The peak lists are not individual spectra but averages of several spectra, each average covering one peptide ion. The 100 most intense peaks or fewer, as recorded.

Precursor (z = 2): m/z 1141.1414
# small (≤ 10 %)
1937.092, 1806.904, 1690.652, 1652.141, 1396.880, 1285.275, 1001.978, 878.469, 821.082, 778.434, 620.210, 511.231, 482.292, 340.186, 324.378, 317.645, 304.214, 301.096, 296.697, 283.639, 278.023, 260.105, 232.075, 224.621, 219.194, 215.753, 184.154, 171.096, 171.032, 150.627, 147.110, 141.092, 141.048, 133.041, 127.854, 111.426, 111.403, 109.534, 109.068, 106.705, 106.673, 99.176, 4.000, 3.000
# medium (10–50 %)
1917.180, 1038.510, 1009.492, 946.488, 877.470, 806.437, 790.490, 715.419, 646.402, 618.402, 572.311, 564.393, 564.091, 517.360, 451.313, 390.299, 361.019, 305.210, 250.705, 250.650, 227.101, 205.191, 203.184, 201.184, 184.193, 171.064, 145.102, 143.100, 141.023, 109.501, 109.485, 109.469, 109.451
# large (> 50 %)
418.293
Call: [iTRAQ8plex]-IVEC[Carbamidomethyl]AC[Carbamidomethyl]VIELPELK[iTRAQ8plex], probability 99%
Mods: an iTRAQ 8-plex tag on the N-terminus, carbamidomethylation on C4, carbamidomethylation on C6 and an iTRAQ 8-plex tag on K14 | Calculated mass: 2280.2683 Da | Matched intensity: 36% | Backbone bonds with an ion: 8 of 13
Peak labels: 133.041 immonium C(cam), 305.210 tag ion, 340.186 int. ELP, 390.299 a1, 418.293 b1, 451.313 y1, 517.360 b2, 564.393 y2, 618.402 a3, 646.402 b3, 778.434 a4, 790.490 y4, 806.437 b4, 877.470 b5, 878.469 b5 iso1

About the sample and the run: This sample is of Arabidopsis thaliana origin. Fragmentation by HCD.